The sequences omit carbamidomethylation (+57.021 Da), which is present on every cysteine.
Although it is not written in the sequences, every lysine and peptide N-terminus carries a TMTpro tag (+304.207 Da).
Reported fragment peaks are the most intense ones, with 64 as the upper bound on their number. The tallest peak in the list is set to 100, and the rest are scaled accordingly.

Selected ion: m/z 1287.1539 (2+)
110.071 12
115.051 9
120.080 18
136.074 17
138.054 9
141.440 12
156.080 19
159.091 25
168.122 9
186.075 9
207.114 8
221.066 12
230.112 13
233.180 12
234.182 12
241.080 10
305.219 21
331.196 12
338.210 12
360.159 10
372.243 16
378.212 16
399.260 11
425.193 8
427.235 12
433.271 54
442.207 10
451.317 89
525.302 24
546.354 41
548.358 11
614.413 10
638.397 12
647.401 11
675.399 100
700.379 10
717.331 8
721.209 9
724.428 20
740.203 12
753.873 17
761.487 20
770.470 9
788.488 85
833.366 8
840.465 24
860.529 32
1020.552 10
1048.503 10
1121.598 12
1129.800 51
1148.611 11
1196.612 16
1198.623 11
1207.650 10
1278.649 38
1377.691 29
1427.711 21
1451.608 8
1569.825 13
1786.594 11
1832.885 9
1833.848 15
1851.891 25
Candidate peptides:
1. QLELACETQEEVDSWK	very strong, 99%
PTMs: only the fixed ones
Formula: C99[13C]14H179N23[15N]4O38S
Precursor mass error: -1.7 ppm
Bonds covered: 7 of 15
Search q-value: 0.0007
Protein match: Dynamin-1 (DNM1, Q05193)
Organism: Homo sapiens
Order taken from the database: A5-Q9, E10-D13, S14-W15
Peak assignments:
675.399 b(3)
451.317 y(1)
788.488 b(4)
433.271 b(1)
546.354 b(2)
1278.649 prec-NH3++
1377.691 b(9)
159.091 imm(W)
724.428 y(3)
1196.612 y(7)
230.112 int TQ
647.401 a(3)
770.470 b(4)-H2O

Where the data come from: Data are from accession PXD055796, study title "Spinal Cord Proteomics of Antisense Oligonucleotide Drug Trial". Organism of origin: Homo sapiens. Sample conditions: run type: fraction series; material: spinal cord tissue; extract: high-pH reversed-phase peptide fraction; fraction: 54. Digestion: trypsin. The instrument in this experiment was Orbitrap Astral; ions were fragmented by HCD.